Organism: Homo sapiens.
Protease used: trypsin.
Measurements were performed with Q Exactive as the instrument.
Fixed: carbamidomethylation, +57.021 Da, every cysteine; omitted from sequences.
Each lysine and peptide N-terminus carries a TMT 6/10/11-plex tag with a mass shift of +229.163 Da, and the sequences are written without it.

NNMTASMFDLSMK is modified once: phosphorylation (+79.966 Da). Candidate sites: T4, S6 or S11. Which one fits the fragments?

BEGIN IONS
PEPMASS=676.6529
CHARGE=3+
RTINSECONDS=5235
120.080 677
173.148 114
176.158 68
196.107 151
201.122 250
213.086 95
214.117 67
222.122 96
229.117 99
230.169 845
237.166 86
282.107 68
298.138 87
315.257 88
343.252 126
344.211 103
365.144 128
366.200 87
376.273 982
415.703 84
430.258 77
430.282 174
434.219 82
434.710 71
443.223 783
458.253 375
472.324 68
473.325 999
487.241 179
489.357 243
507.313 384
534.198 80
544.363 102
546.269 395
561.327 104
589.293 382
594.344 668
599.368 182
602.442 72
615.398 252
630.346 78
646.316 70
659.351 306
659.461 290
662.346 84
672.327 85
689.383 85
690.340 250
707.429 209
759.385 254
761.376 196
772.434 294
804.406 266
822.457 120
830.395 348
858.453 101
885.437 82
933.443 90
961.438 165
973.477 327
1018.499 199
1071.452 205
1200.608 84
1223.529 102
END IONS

For b4 at 690.340 and b5 at 761.376, S6 gives a match and placement on T4 gives none. Supporting ion data: y3 at 594.344, y4 at 707.429 and y5 at 822.457. Fit: S6, not S11. The modification is placed on S6, which gives NNMTAS[+79.9663]MFDLSMK.

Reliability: 99%
Marked peaks: 376.273 [y1], 507.313 [y2], 594.344 [y3], 707.429 [y4], 822.457 [y5], 344.211 [b1], 458.253 [b2], 589.293 [b3], 690.340 [b4], 761.376 [b5], 672.327 [b4-H2O], 830.395 [b6-H3PO4], 961.438 [b7-H3PO4], 1223.529 [b9-H3PO4], 430.258 [a2], 662.346 [a4], 120.080 [imm. F], 230.169 [whole tag]